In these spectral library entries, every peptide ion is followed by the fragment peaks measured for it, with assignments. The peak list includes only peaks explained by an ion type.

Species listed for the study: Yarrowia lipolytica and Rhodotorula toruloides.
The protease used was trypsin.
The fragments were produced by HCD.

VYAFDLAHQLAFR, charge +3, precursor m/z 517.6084
110.071 2 imm H
120.080 3 imm F
136.075 29 imm Y
175.118 3 y1
191.118 4 AF-28 internal
207.112 2 YA-28 internal
219.112 2 AF internal
235.108 2 YA internal
235.144 38 a2
263.104 2 FD internal
263.139 13 b2
322.187 2 y2
334.140 9 AFD internal
334.177 2 b3
376.188 1 FDL internal
386.217 8 y6^2
393.225 4 y3
421.736 4 y7^2
447.224 2 AFDL internal
478.278 8 y8^2
497.204 1 YAFD internal
506.309 6 y4
535.791 14 y9^2
609.326 29 y10^2
634.368 12 y5
635.839 2 y11-18^2
636.329 2 y11-17^2
644.844 100 y11^2
726.376 42 y12^2
771.426 21 y6
842.463 16 y7
955.547 5 y8
1070.573 7 y9
1217.638 2 y10
Assignment confidence: 99%

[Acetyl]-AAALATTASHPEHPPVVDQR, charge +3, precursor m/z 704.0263
110.071 4 imm H
157.134 6 AL-28 internal
175.119 6 y1
185.091 26 b2
185.128 5 AL internal
256.128 53 b3
294.181 7 PPV internal
303.176 32 y2
369.210 23 b4
405.726 15 y7^2
440.257 26 b5
618.985 8 y17^3
642.667 8 y18^3
698.024 8 precursor-18^3
734.876 12 y13^2
785.386 17 y14^2
810.445 22 y7
835.914 66 y15^2
862.431 11 y16-18^2
871.433 100 y16^2
904.437 6 b18^2
927.974 34 y17^2
947.501 8 y8
963.482 15 y18^2
1173.598 21 y10
1300.627 6 b13
Assignment confidence: 99%